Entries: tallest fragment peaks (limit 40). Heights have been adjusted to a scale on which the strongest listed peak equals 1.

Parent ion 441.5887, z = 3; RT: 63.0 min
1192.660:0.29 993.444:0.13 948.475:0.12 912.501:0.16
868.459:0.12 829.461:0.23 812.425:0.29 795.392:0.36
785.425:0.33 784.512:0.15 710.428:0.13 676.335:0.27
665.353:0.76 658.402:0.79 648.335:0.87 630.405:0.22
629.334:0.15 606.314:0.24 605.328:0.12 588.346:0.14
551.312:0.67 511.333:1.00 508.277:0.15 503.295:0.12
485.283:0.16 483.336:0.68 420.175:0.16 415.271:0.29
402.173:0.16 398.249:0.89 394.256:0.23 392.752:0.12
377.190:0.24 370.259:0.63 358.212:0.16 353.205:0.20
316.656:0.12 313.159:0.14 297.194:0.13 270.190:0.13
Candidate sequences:
  LRQIFNGTFVK - 0.99
Mods: none; Chemical formula: C62H99N17O15; Monoisotopic mass: 1321.7507 Da; Organism: Homo sapiens; Measured neutral mass: 1321.744 Da; Residues whose order the peaks leave open: T8-K11
Fragment assignments: 270.190 = b2 | 370.259 = a3 | 398.249 = b3 | 483.336 = a4 | 511.333 = b4 | 551.312 = y5 | 605.328 = y10 2+ | 630.405 = a5 | 648.335 = y6-NH3 | 658.402 = b5 | 665.353 = y6 | 795.392 = y7-NH3 | 812.425 = y7 | 829.461 = b7 | 912.501 = b8-H2O

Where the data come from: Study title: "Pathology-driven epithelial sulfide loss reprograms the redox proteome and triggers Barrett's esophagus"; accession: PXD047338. The sample is from Homo sapiens. Conditions of this sample: material: esophageal biopsy. Enzymatic digestion was performed using trypsin. Mass spectrometer used: timsTOF Pro 2.